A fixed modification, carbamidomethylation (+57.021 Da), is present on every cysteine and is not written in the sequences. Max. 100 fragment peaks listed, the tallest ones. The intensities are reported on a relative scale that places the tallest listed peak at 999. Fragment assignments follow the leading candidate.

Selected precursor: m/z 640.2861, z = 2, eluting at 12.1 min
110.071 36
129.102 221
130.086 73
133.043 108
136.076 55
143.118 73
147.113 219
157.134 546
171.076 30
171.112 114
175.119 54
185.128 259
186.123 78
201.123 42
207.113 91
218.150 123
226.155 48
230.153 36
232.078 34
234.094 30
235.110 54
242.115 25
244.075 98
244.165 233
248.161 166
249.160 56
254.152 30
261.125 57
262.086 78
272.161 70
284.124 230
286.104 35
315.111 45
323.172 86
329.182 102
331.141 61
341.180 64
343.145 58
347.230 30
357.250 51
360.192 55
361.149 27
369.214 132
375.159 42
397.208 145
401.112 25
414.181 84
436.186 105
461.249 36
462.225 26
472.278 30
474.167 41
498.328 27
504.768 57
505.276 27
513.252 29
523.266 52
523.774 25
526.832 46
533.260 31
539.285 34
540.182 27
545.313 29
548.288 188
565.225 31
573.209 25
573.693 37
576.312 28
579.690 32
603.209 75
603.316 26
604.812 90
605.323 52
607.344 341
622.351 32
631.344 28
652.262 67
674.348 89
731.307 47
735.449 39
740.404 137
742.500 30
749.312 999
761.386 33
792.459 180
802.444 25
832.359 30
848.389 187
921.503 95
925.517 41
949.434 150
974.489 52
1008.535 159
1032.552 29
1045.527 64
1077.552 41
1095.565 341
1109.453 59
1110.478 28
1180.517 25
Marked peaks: 147.113 = y1 | 436.186 = y3 | 565.225 = y4 | 652.262 = y5 | 749.312 = y6 | 375.159 = y6(2+) | 848.389 = y7 | 949.434 = y8 | 1109.453 = y9 | 1180.517 = y10 | 171.112 = b2 | 331.141 = b3 | 129.102 = y1-H2O | 130.086 = y1-NH3 | 731.307 = y6-H2O | 414.181 = b4-H2O | 513.252 = b5-H2O | 143.118 = a2 | 474.167 = internal PSEC | 603.209 = internal PSECE | 133.043 = imm C(cam)
Possible peptides:
* VACTVPSECEK (confident, 99%)
Mods: only the fixed ones
Formula: C51H86N14O20S2
Monoisotopic mass: 1278.5584 Da
Error: -0.6 ppm
Matched intensity: 31%
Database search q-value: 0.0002
Measured neutral mass: 1278.558 Da
Residues whose order the peaks leave open: C9-E10
Likely also present: ALSSEGKPYVTK/2 at m/z 640.35, with 185.128 = b2 | 248.161 = y2 | 272.161 = b3 | 347.230 = y3 | 607.344 = y5 | 792.459 = y7 | 921.503 = y8 | 1008.535 = y9 | 1095.565 = y10

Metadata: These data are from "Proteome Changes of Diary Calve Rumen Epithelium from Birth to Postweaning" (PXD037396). Organism of origin: Bos taurus. The protease used was trypsin. Measured on Q Exactive HF (HCD).